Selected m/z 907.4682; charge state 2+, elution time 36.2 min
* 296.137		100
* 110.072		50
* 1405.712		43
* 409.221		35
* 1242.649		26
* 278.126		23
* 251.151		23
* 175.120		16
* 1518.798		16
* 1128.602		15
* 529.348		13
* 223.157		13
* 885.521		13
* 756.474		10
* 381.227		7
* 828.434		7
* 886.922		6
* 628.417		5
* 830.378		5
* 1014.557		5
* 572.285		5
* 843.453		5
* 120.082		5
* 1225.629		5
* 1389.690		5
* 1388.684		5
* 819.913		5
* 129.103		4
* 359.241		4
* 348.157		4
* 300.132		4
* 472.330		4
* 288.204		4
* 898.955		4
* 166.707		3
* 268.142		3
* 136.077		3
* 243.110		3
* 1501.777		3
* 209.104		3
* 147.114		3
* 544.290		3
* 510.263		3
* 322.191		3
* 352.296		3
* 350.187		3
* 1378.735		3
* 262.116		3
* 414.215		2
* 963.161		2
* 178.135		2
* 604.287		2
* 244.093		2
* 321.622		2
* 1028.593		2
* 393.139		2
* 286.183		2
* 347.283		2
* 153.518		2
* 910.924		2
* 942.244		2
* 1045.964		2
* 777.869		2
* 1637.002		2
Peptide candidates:
#1 SAHLYNNEEQVGLAIR (confidence 0.99)
Formula: C78H124N24O26
Calculated monoisotopic mass: 1812.9119 Da
Mass error: +5.5 ppm
Backbone bonds with an ion: 14 of 15
Precursor neutral mass: 1812.922 Da
Ions assigned:
* 296.137		100 "b3"
* 110.072		50 "immonium H"
* 1405.712		43 "y12"
* 409.221		35 "b4"
* 1242.649		26 "y11"
* 278.126		23 "b3-H2O"
* 251.151		23 "internal-HL"
* 175.120		16 "y1"
* 1518.798		16 "y13"
* 1128.602		15 "y10"
* 529.348		13 "y5"
* 223.157		13 "internal-HL-CO"
* 885.521		13 "y8"
* 756.474		10 "y7"
* 381.227		7 "a4"
* 828.434		7 "y14^2"
* 886.922		6 "unknown"
* 628.417		5 "y6"
* 830.378		5 "unknown"
* 1014.557		5 "y9"
* 572.285		5 "b5"
* 843.453		5 "unknown"
* 120.082		5 "unknown"
* 1225.629		5 "y11-NH3"
* 1389.690		5 "y12-NH3 isotope"
* 1388.684		5 "y12-NH3"
* 819.913		5 "y14-NH3^2"
* 129.103		4 "unknown"
* 359.241		4 "y3"
* 348.157		4 "unknown"
* 300.132		4 "unknown"
* 472.330		4 "y4"
* 288.204		4 "y2"
* 898.955		4 "parent-NH3^2"
* 166.707		3 "unknown"
* 268.142		3 "a3"
* 136.077		3 "immonium Y"
* 243.110		3 "unknown"
* 1501.777		3 "y13-NH3"
* 209.104		3 "internal-AH"
* 147.114		3 "unknown"
* 544.290		3 "a5"
* 510.263		3 "unknown"
* 322.191		3 "internal-AHL"
* 352.296		3 "unknown"
* 350.187		3 "unknown"
* 1378.735		3 "unknown"
* 262.116		3 "unknown"
* 414.215		2 "internal-HLY"
* 963.161		2 "unknown"
* 178.135		2 "unknown"
* 604.287		2 "unknown"
* 244.093		2 "internal-NE"
* 321.622		2 "unknown"
* 1028.593		2 "unknown"
* 393.139		2 "unknown"
* 286.183		2 "unknown"
* 347.283		2 "unknown"
* 153.518		2 "unknown"
* 910.924		2 "unknown"
* 942.244		2 "unknown"
* 1045.964		2 "unknown"
* 777.869		2 "unknown"
* 1637.002		2 "unknown"

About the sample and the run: Taxon: Homo sapiens. The sample: clinical group: histologically normal; time: adult; material: liver; extract: basic reversed-phase peptide fractionation; method: basic reversed-phase fractionation, LTQ Orbitrap Velos; fraction: 03. Fragmentation used: HCD.